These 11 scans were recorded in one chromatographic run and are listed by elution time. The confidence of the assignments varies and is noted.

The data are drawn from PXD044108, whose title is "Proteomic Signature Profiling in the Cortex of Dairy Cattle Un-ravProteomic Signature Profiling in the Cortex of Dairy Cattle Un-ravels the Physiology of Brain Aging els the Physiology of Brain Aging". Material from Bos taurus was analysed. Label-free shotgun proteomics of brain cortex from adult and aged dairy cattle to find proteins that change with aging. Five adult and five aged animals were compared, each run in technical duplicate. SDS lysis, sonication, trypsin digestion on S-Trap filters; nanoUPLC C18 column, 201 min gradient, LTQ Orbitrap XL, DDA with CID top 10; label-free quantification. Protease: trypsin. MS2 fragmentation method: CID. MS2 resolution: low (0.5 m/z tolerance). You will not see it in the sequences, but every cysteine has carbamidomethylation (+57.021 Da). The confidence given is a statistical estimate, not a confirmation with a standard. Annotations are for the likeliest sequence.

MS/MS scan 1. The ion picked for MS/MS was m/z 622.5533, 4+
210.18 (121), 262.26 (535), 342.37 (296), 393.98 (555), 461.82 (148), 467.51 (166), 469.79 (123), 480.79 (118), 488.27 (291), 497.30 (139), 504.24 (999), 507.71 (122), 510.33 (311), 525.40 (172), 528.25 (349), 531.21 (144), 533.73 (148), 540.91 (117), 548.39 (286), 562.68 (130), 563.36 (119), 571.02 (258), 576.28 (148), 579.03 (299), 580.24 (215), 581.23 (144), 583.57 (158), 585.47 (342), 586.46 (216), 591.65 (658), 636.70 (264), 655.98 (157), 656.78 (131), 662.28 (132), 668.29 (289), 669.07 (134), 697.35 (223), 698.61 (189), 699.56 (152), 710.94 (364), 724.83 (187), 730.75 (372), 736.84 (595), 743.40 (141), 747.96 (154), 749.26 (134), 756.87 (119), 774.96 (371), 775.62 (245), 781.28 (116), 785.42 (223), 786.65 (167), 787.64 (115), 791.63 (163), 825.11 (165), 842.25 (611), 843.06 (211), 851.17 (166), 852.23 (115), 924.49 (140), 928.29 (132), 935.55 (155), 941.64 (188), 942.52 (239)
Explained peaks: y(2) +DK = 262.26 | y(4) +PE = 488.27 | y(7)^2 +GIK = 393.98 | y(13)^3 = 510.33 | y(15)^3 +ED = 591.65 | y(18)^3 +KND = 710.94 | b(6)-H2O = 697.35
First choice: EVEKNDEDQKIEQ[+0.9840]DGIKPEDK, probability 35%; or EVEKN[+0.9840]DEDQKIEQDGIKPEDK, probability 20%; or EVEKNDEDQKIEQDGIKPEDK isolated at M+1, probability 20%; or EVEKNDEDQ[+0.9840]KIEQDGIKPEDK, probability 5%

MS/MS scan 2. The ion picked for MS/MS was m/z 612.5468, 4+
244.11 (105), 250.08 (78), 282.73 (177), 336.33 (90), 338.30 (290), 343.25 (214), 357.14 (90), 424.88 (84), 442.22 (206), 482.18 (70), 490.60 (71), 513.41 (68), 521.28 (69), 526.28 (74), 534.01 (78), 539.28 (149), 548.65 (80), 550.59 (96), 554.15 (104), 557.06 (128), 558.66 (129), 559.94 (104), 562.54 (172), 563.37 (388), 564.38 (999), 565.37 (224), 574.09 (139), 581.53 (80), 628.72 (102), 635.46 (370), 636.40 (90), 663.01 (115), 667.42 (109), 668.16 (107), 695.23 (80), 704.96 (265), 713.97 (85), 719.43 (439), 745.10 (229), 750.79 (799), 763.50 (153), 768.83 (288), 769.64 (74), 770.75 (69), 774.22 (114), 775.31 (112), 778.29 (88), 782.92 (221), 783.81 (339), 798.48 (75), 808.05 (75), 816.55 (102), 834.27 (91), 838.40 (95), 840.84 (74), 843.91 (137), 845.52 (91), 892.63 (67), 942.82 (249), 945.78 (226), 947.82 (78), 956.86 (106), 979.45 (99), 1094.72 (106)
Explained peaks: y(2) +YR = 338.30 | y(4) +PE = 564.38 | y(4)^2 = 282.73 | y(5) +A = 635.46 | y(6) +Q = 763.50 | y(7) +E = 892.63 | y(13)^2 = 782.92 | y(16)^3 +YRN[+0.9840] = 667.42 | y(18)^3 +HL = 750.79 | y(19)^3 +V = 783.81 | b(3) +VVH = 336.33 | b(12)^2 = 713.97 | b(16)^2 = 942.82 | b(12)-H2O^2 or y(17)^3 = 704.96 | y(4) iso1 = 565.37 | y(5) iso1 = 636.40
First choice: VVHLYRN[+0.9840]GKDQDEEQAPEYR, probability 80%; or VVHLYR[+0.9840]NGKDQDEEQAPEYR, probability 10%

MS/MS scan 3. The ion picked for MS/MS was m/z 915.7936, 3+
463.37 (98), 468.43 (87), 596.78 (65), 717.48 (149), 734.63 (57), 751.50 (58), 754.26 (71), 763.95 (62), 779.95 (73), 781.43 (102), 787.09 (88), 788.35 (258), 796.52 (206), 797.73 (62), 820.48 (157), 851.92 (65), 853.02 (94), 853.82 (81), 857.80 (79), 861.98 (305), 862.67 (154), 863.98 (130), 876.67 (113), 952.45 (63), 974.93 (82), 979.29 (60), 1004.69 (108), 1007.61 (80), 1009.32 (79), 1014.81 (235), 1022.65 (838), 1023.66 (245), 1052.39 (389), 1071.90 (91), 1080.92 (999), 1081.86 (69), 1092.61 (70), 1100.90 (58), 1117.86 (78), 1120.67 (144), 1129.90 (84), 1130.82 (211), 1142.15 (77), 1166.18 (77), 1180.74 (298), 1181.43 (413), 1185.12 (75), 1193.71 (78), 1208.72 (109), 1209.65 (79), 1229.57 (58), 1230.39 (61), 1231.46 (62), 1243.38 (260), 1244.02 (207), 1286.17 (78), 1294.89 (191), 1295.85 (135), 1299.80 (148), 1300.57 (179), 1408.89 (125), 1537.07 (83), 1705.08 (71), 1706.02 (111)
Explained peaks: y(7) = 717.48 | y(8) +A = 788.35 | y(9)^2 +H = 463.37 | y(10) +P = 1022.65 | y(11) +W = 1208.72 | y(19)^2 = 1052.39 | y(20)^2 +G = 1080.92 | y(21)^2 +V = 1130.82 | y(21)^3 = 754.26 | y(22)^2 +T = 1181.43 | y(24)^3 +EV = 863.98 | b(16)^2 = 861.98 | b(22)^2 = 1129.90 | b(23)^3 +E = 796.52 | b(24)^2 +V = 1244.02 | b(25)^2 +I = 1300.57 | y(10)-H2O = 1004.69 | y(15)-H2O^2 = 781.43 | y(24)-H2O^2 = 1286.17 | b(5)-H2O = 468.43 | b(22)-H2O^2 = 1120.67 | b(23)-H2O^2 = 1185.12 | a(8) = 751.50 | y(10) iso1 = 1023.66 | y(11) iso1 = 1209.65
First choice: GVEVTVGHEQ[+0.9840]EEGGKWPHAGTAEVIK, probability 50%; or GVEVTVGHEQEEGGKWPHAGTAEVIK isolated at M+1, probability 45%

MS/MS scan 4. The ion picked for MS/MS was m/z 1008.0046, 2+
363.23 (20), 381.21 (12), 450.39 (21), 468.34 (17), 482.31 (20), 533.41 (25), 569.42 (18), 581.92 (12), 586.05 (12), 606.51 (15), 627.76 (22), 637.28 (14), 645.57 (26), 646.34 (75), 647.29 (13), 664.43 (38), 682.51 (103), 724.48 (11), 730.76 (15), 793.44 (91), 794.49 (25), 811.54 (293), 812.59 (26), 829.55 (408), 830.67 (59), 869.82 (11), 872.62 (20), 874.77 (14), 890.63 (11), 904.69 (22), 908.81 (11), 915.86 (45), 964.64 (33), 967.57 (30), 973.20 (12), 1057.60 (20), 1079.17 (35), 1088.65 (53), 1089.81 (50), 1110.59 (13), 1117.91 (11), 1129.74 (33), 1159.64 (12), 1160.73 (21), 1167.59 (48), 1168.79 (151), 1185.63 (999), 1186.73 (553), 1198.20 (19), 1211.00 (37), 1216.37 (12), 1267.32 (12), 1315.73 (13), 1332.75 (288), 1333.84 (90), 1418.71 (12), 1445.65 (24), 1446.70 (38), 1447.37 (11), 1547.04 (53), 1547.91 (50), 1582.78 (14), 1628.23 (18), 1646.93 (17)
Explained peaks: y(11) = 1186.73 | y(13) +LF = 1446.70 | y(18)^2 = 964.64 | b(7) = 682.51 | b(8) +F = 829.55 | y(11)-H2O = 1168.79 | b(5)-H2O = 450.39 | b(7)-H2O = 664.43 | b(8)-H2O = 811.54 | b(8) iso1 = 830.67
First choice: SPPSVTLFPPSTEELN[+0.9840]GNK, probability 75%; or SPPSVTLFPPSTEELNGN[+0.9840]K, probability 15%; or SPPSVTLFPPSTEELNGNK isolated at M+1, probability 5%

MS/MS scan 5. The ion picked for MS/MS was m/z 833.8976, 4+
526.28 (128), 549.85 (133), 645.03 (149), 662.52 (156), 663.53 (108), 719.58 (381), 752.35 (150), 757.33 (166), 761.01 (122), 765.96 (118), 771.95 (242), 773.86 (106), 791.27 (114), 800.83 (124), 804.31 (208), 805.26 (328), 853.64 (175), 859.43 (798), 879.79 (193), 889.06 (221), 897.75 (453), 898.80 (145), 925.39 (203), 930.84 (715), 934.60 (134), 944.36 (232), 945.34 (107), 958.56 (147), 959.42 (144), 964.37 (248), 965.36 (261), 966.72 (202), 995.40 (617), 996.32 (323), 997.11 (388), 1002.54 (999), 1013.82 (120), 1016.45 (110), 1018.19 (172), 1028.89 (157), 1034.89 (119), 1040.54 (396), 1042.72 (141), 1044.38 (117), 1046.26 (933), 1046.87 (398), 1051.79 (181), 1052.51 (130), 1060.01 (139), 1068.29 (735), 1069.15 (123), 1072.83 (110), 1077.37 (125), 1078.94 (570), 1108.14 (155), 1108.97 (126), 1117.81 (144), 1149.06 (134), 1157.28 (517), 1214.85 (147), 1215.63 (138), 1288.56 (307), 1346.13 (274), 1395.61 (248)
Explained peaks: y(6) = 791.27 | y(14)^2 = 889.06 | y(16)^2 +EE = 1018.19 | y(17)^2 +T = 1068.29 | y(21)^2 = 1288.56 | y(21)^3 = 859.43 | y(22)^2 +D = 1346.13 | y(22)^3 = 897.75 | y(23)^2 +V = 1395.61 | y(23)^3 = 930.84 | y(25)^3 +NT = 1002.54 | y(26)^3 +M = 1046.26 | b(7) = 757.33 | b(10)^2 +FGH = 549.85 | b(21)^3 = 805.26 | b(5)-NH3 = 526.28 | b(9)-NH3 or y(15)-H2O^2 = 944.36
First choice: VPMNTVDFGHVTEEWRDLQSAEKEEQ[+0.9840]EK, probability 55%; or VPMNTVDFGHVTEEWRDLQ[+0.9840]SAEKEEQEK, probability 30%; or VPMNTVDFGHVTEEWR[+0.9840]DLQSAEKEEQEK, probability 5%

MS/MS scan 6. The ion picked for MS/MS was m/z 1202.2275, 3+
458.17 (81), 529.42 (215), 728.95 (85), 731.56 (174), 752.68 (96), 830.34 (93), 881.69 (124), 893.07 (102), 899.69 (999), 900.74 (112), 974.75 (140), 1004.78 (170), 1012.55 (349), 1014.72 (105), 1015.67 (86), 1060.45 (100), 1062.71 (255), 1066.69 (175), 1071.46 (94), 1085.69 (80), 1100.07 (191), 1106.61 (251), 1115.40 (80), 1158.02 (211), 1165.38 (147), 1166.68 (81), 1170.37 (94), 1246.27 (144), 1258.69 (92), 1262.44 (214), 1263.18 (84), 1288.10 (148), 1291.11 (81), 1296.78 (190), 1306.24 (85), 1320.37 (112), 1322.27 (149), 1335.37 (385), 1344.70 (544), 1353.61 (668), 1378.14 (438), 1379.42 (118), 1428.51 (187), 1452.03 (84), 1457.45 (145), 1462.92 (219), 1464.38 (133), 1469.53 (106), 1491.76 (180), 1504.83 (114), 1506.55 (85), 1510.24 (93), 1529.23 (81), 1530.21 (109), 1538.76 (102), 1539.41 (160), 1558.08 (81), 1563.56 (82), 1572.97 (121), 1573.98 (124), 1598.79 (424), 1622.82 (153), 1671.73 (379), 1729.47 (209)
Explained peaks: y(5) = 529.42 | y(7) +TT = 731.56 | y(9) +PA = 899.69 | y(10) +L = 1012.55 | y(14) = 1462.92 | y(21)^2 = 1085.69 | b(11) = 1106.61 | b(23)^2 = 1158.02 | b(26)^2 +DYL = 1353.61 | b(30)^2 = 1538.76 | b(32)^2 +PA = 1622.82 | y(9)-H2O = 881.69 | b(26)-H2O^2 = 1344.70 | y(9) iso1 = 900.74
First choice: GHDLSPLASDILTN[+0.9840]TSGSMDEGDDYLPATTPAVDK, probability 55%; or GHDLSPLASDILTNTSGSMDEGDDYLPATTPAVDK isolated at M+1, probability 25%

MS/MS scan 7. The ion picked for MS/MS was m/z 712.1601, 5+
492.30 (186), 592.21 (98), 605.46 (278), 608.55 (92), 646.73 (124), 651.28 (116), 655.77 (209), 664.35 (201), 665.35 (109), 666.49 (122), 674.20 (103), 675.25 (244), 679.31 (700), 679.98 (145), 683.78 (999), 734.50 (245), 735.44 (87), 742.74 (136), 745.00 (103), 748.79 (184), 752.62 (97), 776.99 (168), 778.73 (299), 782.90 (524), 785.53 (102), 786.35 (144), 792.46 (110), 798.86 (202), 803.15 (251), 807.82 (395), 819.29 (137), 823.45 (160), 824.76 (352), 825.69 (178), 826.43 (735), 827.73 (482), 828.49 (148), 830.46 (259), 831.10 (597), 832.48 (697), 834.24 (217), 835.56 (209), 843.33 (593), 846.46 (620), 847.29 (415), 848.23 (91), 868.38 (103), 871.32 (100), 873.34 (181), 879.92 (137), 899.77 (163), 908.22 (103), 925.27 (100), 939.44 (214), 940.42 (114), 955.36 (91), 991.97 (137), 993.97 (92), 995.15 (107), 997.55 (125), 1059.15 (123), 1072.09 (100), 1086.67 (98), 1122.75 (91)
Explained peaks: y(4) = 492.30 | y(5) +I = 605.46 | y(6) +E = 734.50 | y(7) +T = 835.56 | y(9) +NH = 1086.67 | y(15)^2 = 899.77 | b(8) = 826.43 | b(9) +L = 939.44 | b(16)^2 = 879.92 | b(18)^2 +LD = 993.97 | y(6) iso1 = 735.44 | b(9) iso1 = 940.42
First choice: ACVVHGSDLKDMTSEQLDEILKNHTEIVFAR isolated at M+1, probability 80%

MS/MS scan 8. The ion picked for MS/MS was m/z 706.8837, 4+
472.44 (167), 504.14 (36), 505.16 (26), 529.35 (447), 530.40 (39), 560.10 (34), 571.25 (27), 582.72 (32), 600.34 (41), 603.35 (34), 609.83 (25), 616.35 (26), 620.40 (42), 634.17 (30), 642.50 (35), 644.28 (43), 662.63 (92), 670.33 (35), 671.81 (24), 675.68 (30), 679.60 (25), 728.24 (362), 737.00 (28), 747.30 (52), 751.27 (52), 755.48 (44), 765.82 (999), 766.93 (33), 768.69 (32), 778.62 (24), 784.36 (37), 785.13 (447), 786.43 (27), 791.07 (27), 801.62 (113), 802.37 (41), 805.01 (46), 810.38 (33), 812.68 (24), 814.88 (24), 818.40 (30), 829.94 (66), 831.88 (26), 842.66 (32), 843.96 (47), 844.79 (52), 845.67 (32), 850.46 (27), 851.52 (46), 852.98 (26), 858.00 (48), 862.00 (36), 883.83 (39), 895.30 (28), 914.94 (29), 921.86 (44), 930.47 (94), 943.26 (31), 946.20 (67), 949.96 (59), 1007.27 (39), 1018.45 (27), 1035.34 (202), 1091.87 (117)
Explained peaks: y(4) = 472.44 | y(5) +G = 529.35 | y(6) +L = 642.50 | y(7) +L = 755.48 | b(21)^2 = 1035.34 | b(22)^2 +L = 1091.87 | b(22)^3 = 728.24 | b(23)^3 +L = 765.82 | b(24)^3 +G = 785.13 | y(17)-H2O^2 = 801.62 | y(5) iso1 = 530.40
First choice: GNPQPSVHCARPDGAAVLALGLLGPVTR isolated at M+1, probability 50%; or GN[+0.9840]PQPSVHCARPDGAAVLALGLLGPVTR, probability 30%; or GNPQ[+0.9840]PSVHCARPDGAAVLALGLLGPVTR, probability 10%

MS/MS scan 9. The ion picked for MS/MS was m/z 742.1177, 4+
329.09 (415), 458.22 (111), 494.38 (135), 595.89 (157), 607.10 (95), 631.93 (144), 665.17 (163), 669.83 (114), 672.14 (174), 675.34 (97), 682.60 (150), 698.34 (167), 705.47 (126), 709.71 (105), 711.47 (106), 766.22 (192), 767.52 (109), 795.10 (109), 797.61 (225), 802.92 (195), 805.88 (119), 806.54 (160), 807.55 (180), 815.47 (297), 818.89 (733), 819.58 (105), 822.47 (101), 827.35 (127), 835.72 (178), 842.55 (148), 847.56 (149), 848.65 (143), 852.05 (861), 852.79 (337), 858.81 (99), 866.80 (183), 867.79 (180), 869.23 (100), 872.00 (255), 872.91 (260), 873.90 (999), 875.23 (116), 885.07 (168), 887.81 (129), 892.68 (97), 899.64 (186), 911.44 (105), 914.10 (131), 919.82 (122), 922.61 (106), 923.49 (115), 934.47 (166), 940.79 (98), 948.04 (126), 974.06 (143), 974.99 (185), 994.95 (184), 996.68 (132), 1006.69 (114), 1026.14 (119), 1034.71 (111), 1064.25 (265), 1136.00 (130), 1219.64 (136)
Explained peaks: y(3) +PGR = 329.09 | y(14)^2 = 847.56 | y(21)^3 = 818.89 | y(22)^3 +V = 852.05 | b(18)^2 = 1026.14
First choice: QALVVGKPSPYMFECITEHFSVDPGR isolated at M+1, probability 30%

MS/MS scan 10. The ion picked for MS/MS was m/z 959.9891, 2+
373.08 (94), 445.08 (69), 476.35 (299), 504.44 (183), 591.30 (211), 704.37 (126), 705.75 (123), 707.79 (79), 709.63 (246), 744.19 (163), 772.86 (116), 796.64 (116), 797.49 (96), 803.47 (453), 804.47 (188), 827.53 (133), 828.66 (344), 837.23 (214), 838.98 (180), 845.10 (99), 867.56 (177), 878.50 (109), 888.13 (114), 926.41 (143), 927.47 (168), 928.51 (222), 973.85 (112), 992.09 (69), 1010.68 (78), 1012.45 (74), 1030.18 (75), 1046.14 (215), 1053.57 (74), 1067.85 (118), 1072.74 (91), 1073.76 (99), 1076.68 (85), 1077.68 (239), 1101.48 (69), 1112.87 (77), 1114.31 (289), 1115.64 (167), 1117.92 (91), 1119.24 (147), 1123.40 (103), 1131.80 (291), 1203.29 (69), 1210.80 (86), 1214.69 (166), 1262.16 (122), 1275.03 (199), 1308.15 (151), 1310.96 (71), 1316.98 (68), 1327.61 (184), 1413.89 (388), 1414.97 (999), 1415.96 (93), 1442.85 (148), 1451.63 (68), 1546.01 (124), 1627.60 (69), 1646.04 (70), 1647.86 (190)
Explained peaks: y(4) = 476.35 | y(5) +D = 591.30 | y(6) +I = 704.37 | y(7) +V = 803.47 | y(10) +VGI = 1072.74 | y(12) +DE = 1316.98 | y(13) +P = 1413.89 | y(13)^2 = 707.79 | y(14)^2 +M = 772.86 | y(15)^2 +Q = 837.23 | b(3) +LMQ = 373.08 | b(4) +M = 504.44 | b(15) = 1646.04 | b(7)-H2O = 827.53 | b(8)-H2O = 926.41 | b(8)-NH3 = 927.47 | y(7) iso1 = 804.47
First choice: LMQMPDEVGIVIDGFPR isolated at M+2, probability 98%
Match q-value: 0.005

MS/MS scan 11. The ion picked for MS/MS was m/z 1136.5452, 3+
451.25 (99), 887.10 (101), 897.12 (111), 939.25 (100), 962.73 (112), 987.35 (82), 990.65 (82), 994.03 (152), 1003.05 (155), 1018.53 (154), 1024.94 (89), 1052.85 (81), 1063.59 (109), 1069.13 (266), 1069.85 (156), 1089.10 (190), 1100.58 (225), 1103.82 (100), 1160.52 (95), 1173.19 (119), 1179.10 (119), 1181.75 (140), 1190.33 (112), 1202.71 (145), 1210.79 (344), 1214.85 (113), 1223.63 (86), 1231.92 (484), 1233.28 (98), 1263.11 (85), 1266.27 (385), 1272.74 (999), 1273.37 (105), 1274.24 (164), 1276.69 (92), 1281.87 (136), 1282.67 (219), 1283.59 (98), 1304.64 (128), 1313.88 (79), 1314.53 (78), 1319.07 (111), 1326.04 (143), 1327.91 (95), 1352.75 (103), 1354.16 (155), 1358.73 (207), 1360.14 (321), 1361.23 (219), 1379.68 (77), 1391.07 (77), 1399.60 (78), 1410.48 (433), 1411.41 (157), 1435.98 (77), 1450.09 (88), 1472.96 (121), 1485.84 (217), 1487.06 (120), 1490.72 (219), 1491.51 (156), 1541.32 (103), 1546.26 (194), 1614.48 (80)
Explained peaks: y(3) +M[+15.9949]ER = 451.25 | y(9) = 1069.85 | y(12) +TGS = 1314.53 | y(15) +GGG = 1485.84 | y(23)^2 = 1210.79 | y(26)^2 +GLQ = 1360.14 | y(27)^2 +T = 1410.48 | b(12) = 1304.64 | b(19)^2 = 1018.53 | a(12) = 1276.69
First choice: LADQCTGLQGFLVFHSFGGGTGSGFTSLLM[+15.9949]ER isolated at M+1, probability 30%